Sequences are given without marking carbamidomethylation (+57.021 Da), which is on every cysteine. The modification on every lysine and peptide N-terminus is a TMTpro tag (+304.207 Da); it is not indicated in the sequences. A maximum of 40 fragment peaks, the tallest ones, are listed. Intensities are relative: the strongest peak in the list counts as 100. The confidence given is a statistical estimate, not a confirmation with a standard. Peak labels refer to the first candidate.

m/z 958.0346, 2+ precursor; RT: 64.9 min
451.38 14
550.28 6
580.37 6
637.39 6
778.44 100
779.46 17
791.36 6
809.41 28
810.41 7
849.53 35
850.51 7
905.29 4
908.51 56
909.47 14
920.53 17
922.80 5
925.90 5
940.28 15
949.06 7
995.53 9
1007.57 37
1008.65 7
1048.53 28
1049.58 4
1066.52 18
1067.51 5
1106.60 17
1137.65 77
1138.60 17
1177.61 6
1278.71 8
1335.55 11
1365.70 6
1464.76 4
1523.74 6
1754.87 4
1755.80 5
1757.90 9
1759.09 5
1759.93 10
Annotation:
| m/z | ion |
|---|---|
| 451.38 | y1 |
| 580.37 | y2 |
| 778.44 | y4 |
| 849.53 | y5 |
| 920.53 | y6 |
| 1007.57 | y7 |
| 1106.60 | y8 |
| 1177.61 | y9 |
| 1278.71 | y10 |
| 1365.70 | y11 |
| 1523.74 | y13 |
| 550.28 | b3 |
| 637.39 | b4 |
| 809.41 | b6 |
| 908.51 | b7 |
| 995.53 | b8 |
| 1066.52 | b9 |
| 1137.65 | b10 |
| 1335.55 | b12 |
| 1464.76 | b13 |
| 791.36 | b6-18 |
| 1048.53 | b9-18 |
| 949.06 | precursor-18^2+ |
| 779.46 | y4 13C |
| 810.41 | b6 13C |
| 850.51 | y5 13C |
| 909.47 | b7 13C |
| 1008.65 | y7 13C |
| 1049.58 | b9-18 13C |
| 1067.51 | b9 13C |
| 1138.60 | b10 13C |
Shortlist:
  SSASTAVSAAPTEK	99%
Molecular formula: C69[13C]14H141N17[15N]4O29
Calculated monoisotopic mass: 1914.0555 Da
Error: -0.5 ppm
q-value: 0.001
Organism: Homo sapiens
Measured neutral mass: 1914.055 Da
Order not fixed by the main ion series: S2-A3, P11-T12

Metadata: Source organism: Homo sapiens. The study asks which host proteins associate with Zika virus subgenomic flaviviral RNA (sfRNA) during infection. HEK293 cells expressing a BoxB-tagged sfRNA or a control RNA motif together with the BASU biotin ligase were infected with Zika virus or mock-infected, and biotinylated proteins were captured on streptavidin and quantified by isobaric-labelled LC-MS/MS. Experimental condition: strain: HEK293; material: streptavidin pulldown of cell lysate; extract: biotinylated proteins (BASU proximity labelling, streptavidin enrichment); mixed conditions: ZIKV sfRNA-BoxB or control RNA motif, Zika virus or mock infection. Protease used: trypsin. Acquisition: CID on Q Exactive HF. Fragment m/z values are accurate only to about 0.5.